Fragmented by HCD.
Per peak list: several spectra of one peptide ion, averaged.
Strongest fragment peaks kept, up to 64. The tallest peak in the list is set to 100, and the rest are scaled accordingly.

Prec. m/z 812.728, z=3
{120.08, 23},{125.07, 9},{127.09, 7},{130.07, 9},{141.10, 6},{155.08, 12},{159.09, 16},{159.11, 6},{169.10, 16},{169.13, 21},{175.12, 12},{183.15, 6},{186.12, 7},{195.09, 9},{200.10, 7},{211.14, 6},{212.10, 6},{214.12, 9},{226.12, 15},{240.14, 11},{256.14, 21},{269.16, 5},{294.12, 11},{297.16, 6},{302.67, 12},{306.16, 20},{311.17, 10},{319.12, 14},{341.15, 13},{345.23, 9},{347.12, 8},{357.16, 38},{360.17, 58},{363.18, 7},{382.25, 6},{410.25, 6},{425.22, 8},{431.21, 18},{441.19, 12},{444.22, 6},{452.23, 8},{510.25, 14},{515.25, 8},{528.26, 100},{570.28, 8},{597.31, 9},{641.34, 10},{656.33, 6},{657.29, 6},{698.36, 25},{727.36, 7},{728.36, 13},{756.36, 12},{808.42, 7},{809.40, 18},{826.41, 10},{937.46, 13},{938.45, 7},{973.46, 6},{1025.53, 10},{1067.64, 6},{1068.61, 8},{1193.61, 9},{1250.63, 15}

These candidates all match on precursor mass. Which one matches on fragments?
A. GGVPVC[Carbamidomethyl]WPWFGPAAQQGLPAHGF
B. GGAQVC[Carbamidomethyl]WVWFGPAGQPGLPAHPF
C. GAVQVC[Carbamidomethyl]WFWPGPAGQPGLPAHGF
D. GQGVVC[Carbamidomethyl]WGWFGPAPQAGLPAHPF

A, which is GGVPVC[Carbamidomethyl]WPWFGPAAQQGLPAHGF.

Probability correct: 99%
Assignments: y3 +HGF = 360.17 | y4 +A = 431.21 | y5 +P = 528.26 | y6 +L = 641.34 | y7 +G = 698.36 | y8 +Q = 826.41 | y10 +AQ = 1025.53 | y12 +PA = 1193.61 | y12++ = 597.31 | y13 +G = 1250.63 | b3 +GGV = 214.12 | b4 +P = 311.17 | b5 +V = 410.25 | b6 +C[Carbamidomethyl] = 570.28 | b7 +W = 756.36 | y8-NH3 = 809.40 | y9-NH3 = 937.46 | a3 = 186.12 | a5 = 382.25 | a7 = 728.36 | int GP-CO = 127.09 | int PA-CO = 141.10 | int GP = 155.08 | int PA = 169.10 | int LP-CO = 183.15 | int HG = 195.09 | int AQ = 200.10 | int LP = 211.14 | int GPA = 226.12 | int PAA = 240.14 | int GPAA = 297.16 | int PAH = 306.16 | int C[Carbamidomethyl]W-CO = 319.12 | int C[Carbamidomethyl]W = 347.12 | int PVC[Carbamidomethyl] = 357.16 | int PAHG = 363.18 | int PWFGPA = 656.33 | imm(F) = 120.08 | imm(W) = 159.09 | y9-NH3 13C = 938.45